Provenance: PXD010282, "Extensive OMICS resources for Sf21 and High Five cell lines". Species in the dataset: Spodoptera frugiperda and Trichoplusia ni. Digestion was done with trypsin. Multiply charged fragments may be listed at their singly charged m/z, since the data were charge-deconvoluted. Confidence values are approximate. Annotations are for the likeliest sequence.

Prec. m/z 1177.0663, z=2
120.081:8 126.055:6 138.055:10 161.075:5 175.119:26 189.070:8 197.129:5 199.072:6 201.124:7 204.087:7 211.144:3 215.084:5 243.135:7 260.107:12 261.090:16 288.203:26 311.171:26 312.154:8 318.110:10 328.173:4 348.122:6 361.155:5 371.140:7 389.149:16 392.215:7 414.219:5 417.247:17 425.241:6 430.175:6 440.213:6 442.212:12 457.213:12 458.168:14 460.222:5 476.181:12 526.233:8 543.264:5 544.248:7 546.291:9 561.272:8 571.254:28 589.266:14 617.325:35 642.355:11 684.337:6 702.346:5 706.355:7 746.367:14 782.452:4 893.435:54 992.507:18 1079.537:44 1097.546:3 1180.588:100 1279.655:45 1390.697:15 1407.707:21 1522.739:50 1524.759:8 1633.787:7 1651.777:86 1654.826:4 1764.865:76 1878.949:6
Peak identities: 120.081 = immonium F, 161.075 = int GM-CO, 175.119 = y1, 189.070 = int GM, 201.124 = int SI, 243.135 = int IE, 260.107 = b3, 261.090 = int ME, 288.203 = y2, 318.110 = int GME, 348.122 = int MES, 361.155 = a4, 371.140 = b4-H2O, 389.149 = b4, 417.247 = y3, 458.168 = b5-H2O, 476.181 = b5, 546.291 = y4, 561.272 = a6, 571.254 = b6-H2O, 589.266 = b6, 617.325 = y5, 684.337 = b7-H2O, 702.346 = b7, 746.367 = y6, 893.435 = y7, 992.507 = y8, 1079.537 = y9, 1180.588 = y10, 1279.655 = y11, 1390.697 = y12-NH3, 1407.707 = y12, 1522.739 = y13, 1633.787 = y14-H2O, 1651.777 = y14, 1764.865 = y15
Candidate sequences:
1. AGMESIIEDQVTSVFEAEELR	confident, 99%
Modified residues: none; Elemental formula: C100H161N25O38S; Calculated monoisotopic mass: 2352.1155 Da; Error: +1.1 ppm; Explained intensity: 81%; Bond coverage: 18 of 20; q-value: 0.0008; Neutral mass: 2352.118 Da; Order taken from the database: A1-M3